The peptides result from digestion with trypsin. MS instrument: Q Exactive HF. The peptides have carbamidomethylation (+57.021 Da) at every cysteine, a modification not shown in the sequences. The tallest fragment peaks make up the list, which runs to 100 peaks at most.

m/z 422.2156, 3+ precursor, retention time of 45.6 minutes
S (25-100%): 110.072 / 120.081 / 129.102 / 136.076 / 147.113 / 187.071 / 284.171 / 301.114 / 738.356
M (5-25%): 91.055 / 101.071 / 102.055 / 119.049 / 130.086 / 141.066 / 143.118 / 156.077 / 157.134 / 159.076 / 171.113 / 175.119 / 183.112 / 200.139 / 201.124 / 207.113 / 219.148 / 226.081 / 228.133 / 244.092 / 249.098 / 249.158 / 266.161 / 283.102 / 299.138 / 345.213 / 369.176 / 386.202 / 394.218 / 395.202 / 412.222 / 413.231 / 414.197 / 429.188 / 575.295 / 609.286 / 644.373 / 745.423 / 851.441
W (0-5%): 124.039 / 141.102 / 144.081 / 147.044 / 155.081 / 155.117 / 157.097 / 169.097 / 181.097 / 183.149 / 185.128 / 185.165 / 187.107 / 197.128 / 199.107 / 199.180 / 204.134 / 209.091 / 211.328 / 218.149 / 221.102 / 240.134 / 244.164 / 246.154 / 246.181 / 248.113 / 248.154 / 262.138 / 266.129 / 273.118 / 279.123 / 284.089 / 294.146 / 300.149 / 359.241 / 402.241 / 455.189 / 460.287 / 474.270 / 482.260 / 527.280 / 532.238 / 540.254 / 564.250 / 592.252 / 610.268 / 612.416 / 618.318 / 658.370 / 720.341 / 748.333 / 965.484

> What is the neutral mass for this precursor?
1263.625 Da. Working: subtract the proton mass 1.00728 from the m/z, then multiply by 3.

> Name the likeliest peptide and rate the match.
IGENIYYQHK, probability 99%

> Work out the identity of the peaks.
147.113 = y(1) +K | 284.171 = y(2) +H | 575.295 = y(4) +YQ | 738.356 = y(5) +Y | 851.441 = y(6) +I | 965.484 = y(7) +N | 171.113 = b(2) +IG | 414.197 = b(4) +EN | 527.280 = b(5) +I | 129.102 = y(1)-H2O | 130.086 = y(1)-NH3 | 266.161 = y(2)-H2O | 394.218 = y(3)-H2O | 395.202 = y(3)-NH3 | 143.118 = a(2) | 386.202 = a(4) | 283.102 = internal GEN-H2O | 301.114 = internal GEN | 429.188 = internal YQH | 455.189 = internal YYQ | 592.252 = internal YYQH | 101.071 = imm. Q | 102.055 = imm. E | 110.072 = imm. H | 136.076 = imm. Y

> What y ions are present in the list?
y1, y2, y4, y5, y6 and y7.

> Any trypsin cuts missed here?
No, none.

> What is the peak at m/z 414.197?
The signal at m/z 414.197 is annotated b(4): the first 4 residues (IGEN), charge 1+.

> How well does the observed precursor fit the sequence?
The error is +0.1 ppm relative to the theoretical m/z of 422.2155.